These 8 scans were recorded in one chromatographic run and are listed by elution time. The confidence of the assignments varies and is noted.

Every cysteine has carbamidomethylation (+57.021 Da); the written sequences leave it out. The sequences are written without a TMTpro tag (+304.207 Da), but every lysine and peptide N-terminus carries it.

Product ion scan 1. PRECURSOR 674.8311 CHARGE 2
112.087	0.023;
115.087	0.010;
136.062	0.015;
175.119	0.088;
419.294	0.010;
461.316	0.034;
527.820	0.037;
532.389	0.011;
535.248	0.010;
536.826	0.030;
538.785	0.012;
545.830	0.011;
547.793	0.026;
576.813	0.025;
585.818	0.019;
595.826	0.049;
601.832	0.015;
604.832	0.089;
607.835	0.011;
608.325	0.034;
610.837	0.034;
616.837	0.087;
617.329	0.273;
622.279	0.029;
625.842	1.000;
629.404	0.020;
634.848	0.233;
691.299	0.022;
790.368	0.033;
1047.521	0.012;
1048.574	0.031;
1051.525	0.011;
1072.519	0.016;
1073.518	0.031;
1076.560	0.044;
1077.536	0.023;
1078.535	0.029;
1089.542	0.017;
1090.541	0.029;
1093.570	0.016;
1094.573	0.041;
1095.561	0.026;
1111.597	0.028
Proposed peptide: RVS[+79.9663]SGSSER (prob. 0.95)
Ion assignments: 112.087: Imm-R-NH3 | 175.119: y1 | 461.316: b1 | 532.389: a2 | 535.248: y5 | 538.785: b8-H3PO4 2+ | 622.279: y6 | 625.842: precursor-H3PO4 2+ | 629.404: b3-H3PO4 | 691.299: y7-H3PO4 | 790.368: y8-H3PO4 | 1076.560: b8-H3PO4

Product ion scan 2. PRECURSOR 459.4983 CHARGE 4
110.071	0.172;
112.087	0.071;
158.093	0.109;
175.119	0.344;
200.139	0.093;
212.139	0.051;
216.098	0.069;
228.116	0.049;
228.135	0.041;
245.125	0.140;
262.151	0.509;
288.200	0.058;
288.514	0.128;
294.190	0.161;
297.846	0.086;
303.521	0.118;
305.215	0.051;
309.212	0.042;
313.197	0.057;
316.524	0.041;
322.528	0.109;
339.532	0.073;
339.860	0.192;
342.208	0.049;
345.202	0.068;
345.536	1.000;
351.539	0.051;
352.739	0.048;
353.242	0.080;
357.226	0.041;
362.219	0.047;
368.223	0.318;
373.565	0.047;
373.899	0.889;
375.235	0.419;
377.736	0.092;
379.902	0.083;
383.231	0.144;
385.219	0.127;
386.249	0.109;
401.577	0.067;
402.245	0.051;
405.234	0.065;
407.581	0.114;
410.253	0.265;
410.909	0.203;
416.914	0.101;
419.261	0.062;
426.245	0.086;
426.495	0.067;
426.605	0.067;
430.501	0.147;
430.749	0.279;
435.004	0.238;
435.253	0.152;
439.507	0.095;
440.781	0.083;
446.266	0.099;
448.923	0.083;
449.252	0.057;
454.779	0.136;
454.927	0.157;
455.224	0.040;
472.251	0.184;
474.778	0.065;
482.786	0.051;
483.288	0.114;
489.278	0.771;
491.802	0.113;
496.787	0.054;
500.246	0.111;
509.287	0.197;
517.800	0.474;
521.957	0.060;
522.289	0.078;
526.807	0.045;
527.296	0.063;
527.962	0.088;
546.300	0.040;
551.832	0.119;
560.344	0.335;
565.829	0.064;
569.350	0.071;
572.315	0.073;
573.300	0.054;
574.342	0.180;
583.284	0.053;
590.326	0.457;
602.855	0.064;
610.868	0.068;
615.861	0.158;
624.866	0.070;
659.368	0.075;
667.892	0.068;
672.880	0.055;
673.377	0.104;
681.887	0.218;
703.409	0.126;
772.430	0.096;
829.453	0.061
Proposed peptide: RRPGHGS[+79.9663]LTNISR (prob. 0.99)
Ion assignments: 110.071: Imm-H | 112.087: Imm-R-NH3 | 158.093: y1-NH3 | 175.119: y1 | 245.125: y2-NH3 | 262.151: y2 | 303.521: b5 3+ | 305.215: whole tag | 309.212: b2 2+ | 322.528: b6 3+ | 357.226: y3-H2O | 375.235: y3 | 377.736: b4-NH3 2+ | 386.249: b4 2+ | 435.004: precursor-H3PO4 4+ | 435.253: precursor-H3PO4 4+ isotope | 446.266: b5-NH3 2+ | 454.779: b5 2+ | 472.251: y4-NH3 | 474.778: b6-NH3 2+ | 483.288: b6 2+ | 489.278: y4 | 517.800: b7-H3PO4 2+ | 572.315: y5-H2O | 573.300: y5-NH3 | 574.342: b8-H3PO4 2+ | 590.326: y5 | 624.866: b9-H3PO4 2+ | 681.887: b10-H3PO4 2+ | 703.409: y6 | 772.430: y7-H3PO4 | 829.453: y8-H3PO4

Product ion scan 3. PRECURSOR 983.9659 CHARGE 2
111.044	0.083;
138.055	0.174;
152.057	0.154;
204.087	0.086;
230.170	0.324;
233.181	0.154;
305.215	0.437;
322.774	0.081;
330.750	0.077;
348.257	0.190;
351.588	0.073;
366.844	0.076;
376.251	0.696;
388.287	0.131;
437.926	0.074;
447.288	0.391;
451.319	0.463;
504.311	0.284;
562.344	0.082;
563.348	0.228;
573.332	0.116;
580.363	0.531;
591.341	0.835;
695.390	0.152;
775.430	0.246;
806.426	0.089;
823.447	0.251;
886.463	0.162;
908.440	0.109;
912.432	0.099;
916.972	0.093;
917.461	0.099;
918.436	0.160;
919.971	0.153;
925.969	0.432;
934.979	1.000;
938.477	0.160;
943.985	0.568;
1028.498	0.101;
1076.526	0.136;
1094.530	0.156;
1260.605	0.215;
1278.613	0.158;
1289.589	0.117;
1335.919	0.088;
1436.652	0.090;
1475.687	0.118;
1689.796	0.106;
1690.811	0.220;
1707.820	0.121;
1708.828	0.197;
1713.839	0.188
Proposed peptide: AAGSPSSS[+79.9663]DQDEK (prob. 0.60); else AAGSPSS[+79.9663]SDQDEK (prob. 0.35)
Ion assignments for the first candidate: 305.215: whole tag | 348.257: a1 | 376.251: b1 | 447.288: b2 | 451.319: y1 | 504.311: b3 | 563.348: a4 | 573.332: b4-H2O | 580.363: y2 | 591.341: b4 | 695.390: y3 | 775.430: b6 | 806.426: y4-NH3 | 823.447: y4 | 934.979: precursor-H3PO4 2+ | 938.477: y5 | 1094.530: y7-H3PO4 | 1278.613: y9-H3PO4 | 1289.589: b11-H3PO4

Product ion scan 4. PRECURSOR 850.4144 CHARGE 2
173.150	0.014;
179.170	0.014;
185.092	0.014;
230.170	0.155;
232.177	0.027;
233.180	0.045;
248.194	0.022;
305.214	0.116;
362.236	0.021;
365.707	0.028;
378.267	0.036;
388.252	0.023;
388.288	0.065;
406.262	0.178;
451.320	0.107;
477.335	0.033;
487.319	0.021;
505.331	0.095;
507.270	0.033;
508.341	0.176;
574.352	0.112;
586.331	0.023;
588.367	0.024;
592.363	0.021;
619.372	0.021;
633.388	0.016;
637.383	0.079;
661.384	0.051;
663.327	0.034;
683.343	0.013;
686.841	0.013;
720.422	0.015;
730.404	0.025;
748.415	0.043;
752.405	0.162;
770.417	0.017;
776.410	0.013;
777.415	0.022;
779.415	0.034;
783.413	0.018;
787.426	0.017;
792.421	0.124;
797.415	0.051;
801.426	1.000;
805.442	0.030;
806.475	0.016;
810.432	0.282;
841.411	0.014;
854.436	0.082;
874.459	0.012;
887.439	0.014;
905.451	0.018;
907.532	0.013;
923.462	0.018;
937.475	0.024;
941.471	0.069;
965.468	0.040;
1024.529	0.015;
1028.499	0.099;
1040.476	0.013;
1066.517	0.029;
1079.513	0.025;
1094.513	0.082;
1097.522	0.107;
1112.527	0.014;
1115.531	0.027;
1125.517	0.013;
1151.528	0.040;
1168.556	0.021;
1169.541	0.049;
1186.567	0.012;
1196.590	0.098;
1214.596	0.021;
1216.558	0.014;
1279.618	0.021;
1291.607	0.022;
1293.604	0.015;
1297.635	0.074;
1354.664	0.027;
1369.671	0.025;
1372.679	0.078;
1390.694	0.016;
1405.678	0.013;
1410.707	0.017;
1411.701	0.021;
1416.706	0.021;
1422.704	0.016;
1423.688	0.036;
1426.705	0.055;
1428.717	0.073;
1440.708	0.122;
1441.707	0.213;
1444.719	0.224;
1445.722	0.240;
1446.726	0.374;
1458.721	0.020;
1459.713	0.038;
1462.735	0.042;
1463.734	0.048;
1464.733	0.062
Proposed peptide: TVS[+79.9663]SSGCEGK (prob. 0.65); else TVSS[+79.9663]SGCEGK (prob. 0.30)
Ion assignments for the first candidate: 305.214: whole tag | 378.267: a1 | 406.262: b1 | 451.320: y1 | 477.335: a2 | 487.319: b2-H2O | 505.331: b2 | 508.341: y2 | 574.352: b3-H3PO4 | 619.372: y3-H2O | 637.383: y3 | 661.384: b4-H3PO4 | 748.415: b5-H3PO4 | 797.415: y4 | 801.426: precursor-H3PO4 2+ | 805.442: b6-H3PO4 | 841.411: precursor-H2O 2+ | 854.436: y5 | 923.462: y6-H2O | 941.471: y6 | 965.468: b7-H3PO4 | 1028.499: y7 | 1094.513: b8-H3PO4 | 1097.522: y8-H3PO4 | 1151.528: b9-H3PO4 | 1196.590: y9-H3PO4

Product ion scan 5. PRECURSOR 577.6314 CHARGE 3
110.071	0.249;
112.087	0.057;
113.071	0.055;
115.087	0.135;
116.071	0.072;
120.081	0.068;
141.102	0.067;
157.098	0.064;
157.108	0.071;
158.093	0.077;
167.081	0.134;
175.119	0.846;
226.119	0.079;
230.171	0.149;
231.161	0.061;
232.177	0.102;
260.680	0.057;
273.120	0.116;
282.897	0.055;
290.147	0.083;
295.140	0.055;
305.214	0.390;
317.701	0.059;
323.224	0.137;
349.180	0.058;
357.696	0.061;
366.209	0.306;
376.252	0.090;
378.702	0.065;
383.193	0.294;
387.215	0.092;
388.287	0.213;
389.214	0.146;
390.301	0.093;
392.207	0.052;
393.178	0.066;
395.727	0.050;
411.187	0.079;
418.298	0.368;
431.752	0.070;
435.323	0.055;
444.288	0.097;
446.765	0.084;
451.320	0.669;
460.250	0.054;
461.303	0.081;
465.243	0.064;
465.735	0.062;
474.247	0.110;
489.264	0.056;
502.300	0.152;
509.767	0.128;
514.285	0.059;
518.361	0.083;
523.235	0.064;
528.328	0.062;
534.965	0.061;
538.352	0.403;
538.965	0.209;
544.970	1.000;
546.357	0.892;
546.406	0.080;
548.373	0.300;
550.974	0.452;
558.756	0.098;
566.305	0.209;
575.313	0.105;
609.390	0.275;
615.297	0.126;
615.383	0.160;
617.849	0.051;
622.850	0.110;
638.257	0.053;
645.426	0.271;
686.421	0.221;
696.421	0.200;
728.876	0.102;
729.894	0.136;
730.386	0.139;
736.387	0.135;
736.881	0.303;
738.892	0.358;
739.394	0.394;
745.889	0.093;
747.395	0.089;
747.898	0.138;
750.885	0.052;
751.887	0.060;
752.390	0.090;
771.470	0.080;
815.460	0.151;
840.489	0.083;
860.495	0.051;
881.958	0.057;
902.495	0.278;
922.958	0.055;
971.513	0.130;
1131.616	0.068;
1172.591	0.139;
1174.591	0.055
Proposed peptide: RSNS[+79.9663]SEALLVDR (prob. 0.95)
Ion assignments: 112.087: Imm-R-NH3 | 157.108: y1-H2O | 158.093: y1-NH3 | 175.119: y1 | 231.161: b1 2+ | 273.120: y2-NH3 | 290.147: y2 | 305.214: whole tag | 366.209: b4-H3PO4 2+ | 389.214: y3 | 474.247: b6-H3PO4 2+ | 502.300: y4 | 509.767: b7-H3PO4 2+ | 523.235: b6 2+ | 544.970: precursor-H3PO4 3+ | 558.756: b7 2+ | 566.305: b8-H3PO4 2+ | 615.297: b8 2+ | 615.383: y5 | 622.850: b9-H3PO4 2+ | 686.421: y6 | 729.894: b11-H3PO4 2+ | 815.460: y7 | 902.495: y8 | 971.513: y9-H3PO4 | 1131.616: b8-H3PO4 | 1172.591: y11-H3PO4

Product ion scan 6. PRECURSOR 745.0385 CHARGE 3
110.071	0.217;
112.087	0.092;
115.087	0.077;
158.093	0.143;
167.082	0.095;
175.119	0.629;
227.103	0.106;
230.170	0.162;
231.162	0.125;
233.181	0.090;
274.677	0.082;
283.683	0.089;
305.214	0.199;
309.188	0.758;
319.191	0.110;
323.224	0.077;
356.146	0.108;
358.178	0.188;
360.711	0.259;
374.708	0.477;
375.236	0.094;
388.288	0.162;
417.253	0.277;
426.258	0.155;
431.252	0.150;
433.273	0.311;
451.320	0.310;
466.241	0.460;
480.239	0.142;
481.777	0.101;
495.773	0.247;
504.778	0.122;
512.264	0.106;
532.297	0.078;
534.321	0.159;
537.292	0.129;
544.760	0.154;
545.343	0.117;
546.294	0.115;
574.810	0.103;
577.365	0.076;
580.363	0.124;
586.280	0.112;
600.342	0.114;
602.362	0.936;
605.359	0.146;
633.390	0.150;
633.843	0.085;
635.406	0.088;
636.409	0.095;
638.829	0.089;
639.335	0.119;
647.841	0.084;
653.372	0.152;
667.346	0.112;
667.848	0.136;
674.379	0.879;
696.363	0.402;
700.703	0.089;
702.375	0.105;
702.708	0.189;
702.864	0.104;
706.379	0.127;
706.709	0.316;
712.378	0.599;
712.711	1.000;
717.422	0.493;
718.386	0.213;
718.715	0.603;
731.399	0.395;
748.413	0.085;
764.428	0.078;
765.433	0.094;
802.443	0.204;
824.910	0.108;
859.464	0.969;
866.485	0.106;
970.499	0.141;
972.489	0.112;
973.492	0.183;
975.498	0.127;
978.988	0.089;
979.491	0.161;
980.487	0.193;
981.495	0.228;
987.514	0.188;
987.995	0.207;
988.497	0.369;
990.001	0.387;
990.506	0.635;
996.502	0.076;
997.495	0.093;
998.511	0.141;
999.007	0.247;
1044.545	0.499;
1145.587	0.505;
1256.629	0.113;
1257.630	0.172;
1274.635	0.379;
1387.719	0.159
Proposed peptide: RSS[+79.9663]MIETGQGAEGGLSLR (prob. 0.90); else RS[+79.9663]SMIETGQGAEGGLSLR (prob. 0.05)
Ion assignments for the first candidate: 112.087: Imm-R-NH3 | 158.093: y1-NH3 | 175.119: y1 | 231.162: b1 2+ | 274.677: b2 2+ | 305.214: whole tag | 309.188: b3-H3PO4 2+ | 358.178: b3 2+ | 374.708: b4-H3PO4 2+ | 375.236: y3 | 431.252: b5-H3PO4 2+ | 480.239: b5 2+ | 495.773: b6-H3PO4 2+ | 544.760: b6 2+ | 545.343: y5 | 546.294: b7-H3PO4 2+ | 574.810: b8-H3PO4 2+ | 586.280: b7-H2O 2+ | 602.362: y6 | 667.346: b10-H3PO4 2+ | 667.848: b10-H3PO4 2+ isotope | 702.864: b11-H3PO4 2+ | 712.378: precursor-H3PO4 3+ | 712.711: precursor-H3PO4 3+ isotope | 731.399: y7 | 748.413: b4-H3PO4 | 802.443: y8 | 859.464: y9 | 970.499: y10-NH3 | 987.514: y10 | 1044.545: y11 | 1145.587: y12 | 1256.629: y13-H2O | 1257.630: y13-H2O isotope | 1274.635: y13 | 1387.719: y14

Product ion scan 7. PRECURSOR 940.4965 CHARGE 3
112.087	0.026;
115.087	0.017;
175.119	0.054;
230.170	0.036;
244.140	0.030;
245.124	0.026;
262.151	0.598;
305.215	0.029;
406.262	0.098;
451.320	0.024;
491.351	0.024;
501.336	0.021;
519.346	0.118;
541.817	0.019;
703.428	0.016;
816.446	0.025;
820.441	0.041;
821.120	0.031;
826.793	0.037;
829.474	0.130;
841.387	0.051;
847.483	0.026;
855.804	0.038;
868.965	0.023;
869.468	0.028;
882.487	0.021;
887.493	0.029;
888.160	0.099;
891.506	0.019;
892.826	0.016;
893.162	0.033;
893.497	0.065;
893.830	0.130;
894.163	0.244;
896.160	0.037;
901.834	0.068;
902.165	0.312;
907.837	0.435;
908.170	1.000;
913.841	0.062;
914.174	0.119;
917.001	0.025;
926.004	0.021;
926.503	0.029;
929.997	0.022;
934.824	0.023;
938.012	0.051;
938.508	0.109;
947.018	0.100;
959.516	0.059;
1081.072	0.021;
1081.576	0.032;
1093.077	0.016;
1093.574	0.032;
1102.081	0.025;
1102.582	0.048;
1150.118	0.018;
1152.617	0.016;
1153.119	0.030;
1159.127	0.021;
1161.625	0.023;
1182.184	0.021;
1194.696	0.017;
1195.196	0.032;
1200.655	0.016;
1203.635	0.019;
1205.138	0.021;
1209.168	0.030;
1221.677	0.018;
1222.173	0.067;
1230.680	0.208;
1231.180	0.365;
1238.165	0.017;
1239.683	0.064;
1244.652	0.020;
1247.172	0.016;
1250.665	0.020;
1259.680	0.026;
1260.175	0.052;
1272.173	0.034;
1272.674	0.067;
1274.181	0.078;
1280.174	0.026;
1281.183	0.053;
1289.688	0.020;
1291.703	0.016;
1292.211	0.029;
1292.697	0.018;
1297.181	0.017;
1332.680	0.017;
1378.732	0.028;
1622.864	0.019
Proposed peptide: TLPSGS[+79.9663]PRPGQLERPTSLALDSR (prob. 0.90)
Ion assignments: 112.087: Imm-R-NH3 | 175.119: y1 | 244.140: y2-H2O | 245.124: y2-NH3 | 262.151: y2 | 305.215: whole tag | 406.262: b1 | 491.351: a2 | 501.336: b2-H2O | 519.346: b2 | 541.817: b8-H3PO4 2+ | 703.428: b4 | 820.441: y15 2+ | 829.474: b6-H3PO4 | 907.837: precursor-H3PO4 3+ | 908.170: precursor-H3PO4 3+ isotope | 934.824: precursor-NH3 3+ | 938.012: y17-H2O 2+ | 938.508: y17-NH3 2+ | 947.018: y17 2+ | 959.516: y9 | 1102.081: y21-H3PO4 2+ | 1102.582: y21-H3PO4 2+ isotope | 1230.680: b21-H3PO4 2+ | 1231.180: b21-H3PO4 2+ isotope | 1244.652: y11

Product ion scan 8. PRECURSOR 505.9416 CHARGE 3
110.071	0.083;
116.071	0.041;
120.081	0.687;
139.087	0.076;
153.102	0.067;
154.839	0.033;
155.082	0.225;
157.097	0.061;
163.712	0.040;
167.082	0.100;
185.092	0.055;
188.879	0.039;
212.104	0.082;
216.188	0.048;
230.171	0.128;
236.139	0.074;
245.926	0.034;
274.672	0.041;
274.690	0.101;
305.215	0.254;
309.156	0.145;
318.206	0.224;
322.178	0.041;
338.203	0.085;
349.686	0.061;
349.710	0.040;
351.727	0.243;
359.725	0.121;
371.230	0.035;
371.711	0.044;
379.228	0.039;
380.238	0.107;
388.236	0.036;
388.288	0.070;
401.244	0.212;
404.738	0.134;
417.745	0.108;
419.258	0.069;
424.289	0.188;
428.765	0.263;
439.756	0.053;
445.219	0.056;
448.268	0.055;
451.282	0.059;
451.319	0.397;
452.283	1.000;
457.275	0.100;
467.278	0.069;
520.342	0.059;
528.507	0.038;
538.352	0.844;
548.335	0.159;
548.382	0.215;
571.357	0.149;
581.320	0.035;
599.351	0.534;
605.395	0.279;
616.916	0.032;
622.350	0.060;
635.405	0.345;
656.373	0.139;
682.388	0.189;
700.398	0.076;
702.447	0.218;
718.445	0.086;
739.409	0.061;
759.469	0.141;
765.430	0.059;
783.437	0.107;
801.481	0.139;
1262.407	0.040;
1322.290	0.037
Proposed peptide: FFTT[+79.9663]PSK (prob. 0.99)
Ion assignments: 120.081: Imm-F | 157.097: int PS-CO | 167.082: int PS-H2O | 185.092: int PS | 305.215: whole tag | 318.206: y3 2+ | 359.725: y4-H3PO4 2+ | 424.289: a1 | 451.319: y1 | 452.283: b1 | 520.342: y2-H2O | 538.352: y2 | 571.357: a2 | 599.351: b2 | 635.405: y3 | 682.388: b3-H2O | 700.398: b3 | 718.445: y4-H3PO4 | 783.437: b4-H3PO4

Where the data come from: This one is from Homo sapiens. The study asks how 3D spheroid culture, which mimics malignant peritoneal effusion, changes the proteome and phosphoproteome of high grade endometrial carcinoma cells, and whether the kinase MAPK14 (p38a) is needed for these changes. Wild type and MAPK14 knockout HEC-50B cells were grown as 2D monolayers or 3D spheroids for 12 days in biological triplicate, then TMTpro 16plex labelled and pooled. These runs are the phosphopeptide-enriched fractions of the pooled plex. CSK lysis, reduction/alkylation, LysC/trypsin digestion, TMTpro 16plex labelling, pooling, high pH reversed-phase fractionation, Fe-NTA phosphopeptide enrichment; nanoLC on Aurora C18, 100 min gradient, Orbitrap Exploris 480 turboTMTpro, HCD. Sample conditions: strain: HEC-50B; material: cells; time: 12 days culture; extract: phosphopeptides (Fe-NTA enrichment); mixed conditions: wild type and MAPK14 knockout, 2D monolayer and 3D spheroid; fraction: 1. Proteins were subjected to digestion with trypsin. Run on Orbitrap Exploris 480, fragmented with HCD.